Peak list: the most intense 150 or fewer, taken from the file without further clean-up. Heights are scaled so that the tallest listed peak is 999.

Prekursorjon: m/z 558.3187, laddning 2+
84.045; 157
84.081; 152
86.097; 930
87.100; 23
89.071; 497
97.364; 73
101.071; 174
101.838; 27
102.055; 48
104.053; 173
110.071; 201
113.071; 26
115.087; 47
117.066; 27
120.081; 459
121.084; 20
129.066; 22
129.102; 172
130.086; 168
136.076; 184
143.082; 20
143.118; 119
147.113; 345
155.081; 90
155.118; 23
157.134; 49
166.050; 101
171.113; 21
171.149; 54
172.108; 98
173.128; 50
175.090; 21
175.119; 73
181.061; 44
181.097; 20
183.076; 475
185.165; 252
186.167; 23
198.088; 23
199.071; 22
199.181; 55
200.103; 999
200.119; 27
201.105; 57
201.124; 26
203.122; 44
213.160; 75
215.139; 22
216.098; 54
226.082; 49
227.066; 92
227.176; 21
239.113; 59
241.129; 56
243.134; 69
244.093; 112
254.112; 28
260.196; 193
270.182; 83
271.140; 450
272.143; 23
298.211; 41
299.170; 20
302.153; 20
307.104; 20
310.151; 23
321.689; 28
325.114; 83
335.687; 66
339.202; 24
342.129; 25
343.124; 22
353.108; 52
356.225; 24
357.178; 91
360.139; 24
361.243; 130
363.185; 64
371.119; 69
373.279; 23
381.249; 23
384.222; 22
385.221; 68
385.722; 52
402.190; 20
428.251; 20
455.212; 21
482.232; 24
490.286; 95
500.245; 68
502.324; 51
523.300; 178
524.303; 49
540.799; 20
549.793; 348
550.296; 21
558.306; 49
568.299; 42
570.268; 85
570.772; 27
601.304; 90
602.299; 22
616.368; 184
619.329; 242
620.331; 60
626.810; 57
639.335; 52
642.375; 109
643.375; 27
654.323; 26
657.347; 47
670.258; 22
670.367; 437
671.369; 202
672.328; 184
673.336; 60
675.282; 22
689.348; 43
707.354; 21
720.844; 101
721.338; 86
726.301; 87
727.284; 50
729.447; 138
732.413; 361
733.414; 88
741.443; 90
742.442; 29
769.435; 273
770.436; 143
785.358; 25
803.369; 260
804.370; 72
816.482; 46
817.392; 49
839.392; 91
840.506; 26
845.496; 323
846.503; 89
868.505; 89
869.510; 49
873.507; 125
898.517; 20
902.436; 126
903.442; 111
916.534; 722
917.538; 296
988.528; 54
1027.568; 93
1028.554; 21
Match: AQALIEETLK (confidence 0.99)
Elemental formula: C49H86N12O17
Calculated monoisotopic mass: 1114.6234 Da
Error: -0.5 ppm
Bonds covered: 8 of 9
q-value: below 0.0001
Protein match: Alanine--tRNA ligase (alaS, A1AZL6)
Location: 344-353
Measured neutral mass: 1114.623 Da
Order not fixed by the main ion series: A1-Q2
Annotation: b2 = 200.10 | imm(L/I) = 86.10 | y8 = 916.53 | b2-NH3 = 183.08 | b3 = 271.14 | y6 = 732.41 | y1 = 147.11 | y7 = 845.50 | y8 isotope = 917.54 | y5 = 619.33 | y2 = 260.20 | imm(Q) = 101.07 | y1-H2O = 129.10 | y1-NH3 = 130.09 | imm(E-H2O) = 84.05 | imm(K-NH3) = 84.08 | y3 = 361.24 | a2 = 172.11 | y4 = 490.29 | y9-NH3 = 1027.57 | y7 isotope = 846.50 | y6 isotope = 733.41 | internal-IE = 243.13 | y5 isotope = 620.33 | b2 isotope = 201.11 | internal-LI-CO = 199.18 | imm(E) = 102.06 | internal-ALI = 298.21 | b3-NH3 = 254.11 | internal-EET-H2O = 342.13 | internal-EET = 360.14 | b3 isotope = 272.14 | imm(L/I) isotope = 87.10 | internal-TL = 215.14 | y5-NH3 = 602.30 | b4 = 384.22 | internal-LI = 227.18 | y8-H2O = 898.52
Likely co-fragmented peptide: QDGSLNELIK, 2+, precursor 558.80. Ions: b2 = 244.09 | y3 = 373.28 | y4 = 502.32 | y5 = 616.37 | y6 = 729.45 | y7 = 816.48 | y8 = 873.51 | y9 = 988.53

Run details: Source species: Paracoccus denitrificans SD1. Digest: trypsin. Measured on Orbitrap Exploris 480 (HCD).